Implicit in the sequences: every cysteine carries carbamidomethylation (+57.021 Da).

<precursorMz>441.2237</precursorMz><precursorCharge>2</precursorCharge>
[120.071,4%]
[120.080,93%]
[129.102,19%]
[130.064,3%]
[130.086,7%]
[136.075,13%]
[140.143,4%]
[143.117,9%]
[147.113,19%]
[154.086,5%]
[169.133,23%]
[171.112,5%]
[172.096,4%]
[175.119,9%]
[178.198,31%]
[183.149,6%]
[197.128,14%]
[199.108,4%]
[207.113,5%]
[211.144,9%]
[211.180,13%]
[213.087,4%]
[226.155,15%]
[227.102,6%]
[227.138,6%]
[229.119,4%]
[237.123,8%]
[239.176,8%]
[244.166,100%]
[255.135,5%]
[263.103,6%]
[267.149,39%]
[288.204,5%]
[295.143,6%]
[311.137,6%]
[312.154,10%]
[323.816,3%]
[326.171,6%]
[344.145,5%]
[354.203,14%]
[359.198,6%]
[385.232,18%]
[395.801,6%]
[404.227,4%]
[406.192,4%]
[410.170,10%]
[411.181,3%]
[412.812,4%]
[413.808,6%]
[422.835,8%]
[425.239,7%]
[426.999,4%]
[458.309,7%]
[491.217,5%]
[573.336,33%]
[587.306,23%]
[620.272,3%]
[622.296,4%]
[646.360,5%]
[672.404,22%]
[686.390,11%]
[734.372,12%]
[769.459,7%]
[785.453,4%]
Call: FFDLDPK - 0.99
Mods: none | Molecular formula: C43H60N8O12 | Theoretical neutral mass: 880.4331 Da | Error: -0.3 ppm | Bonds covered: 6 of 6 | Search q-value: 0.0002 | Protein match: Fermitin family homolog 3 (FERMT3, Q86UX7) | Protein positions: 256-262 | Species: Homo sapiens | Specificity: one end was not made by the enzyme | Stretches of unproven order: none
Labelled peaks:
  120.080 F immonium
  129.102 y1-H2O+
  130.086 y1-NH3+
  147.113 y1+
  213.087 int(DP)
  226.155 y2-H2O+
  227.138 y2-NH3+
  229.119 int(DL)
  244.166 y2+
  263.103 int(FD)
  267.149 a2+
  295.143 b2+
  326.171 int(LDP)
  344.145 int(DLD)
  359.198 y3+
  410.170 b3+
  491.217 int(FDLD)
  587.306 y5+
  620.272 b5-H2O+
  734.372 y6+

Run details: Organism: Homo sapiens. Recorded for this sample: material: hemodialysis membrane eluate; clinical group: end stage renal disease; treatment: hemodialysis; extract: chaotropic buffer elution; method: Orbitrap Fusion Lumos. Protease: trypsin. Frag. method: HCD.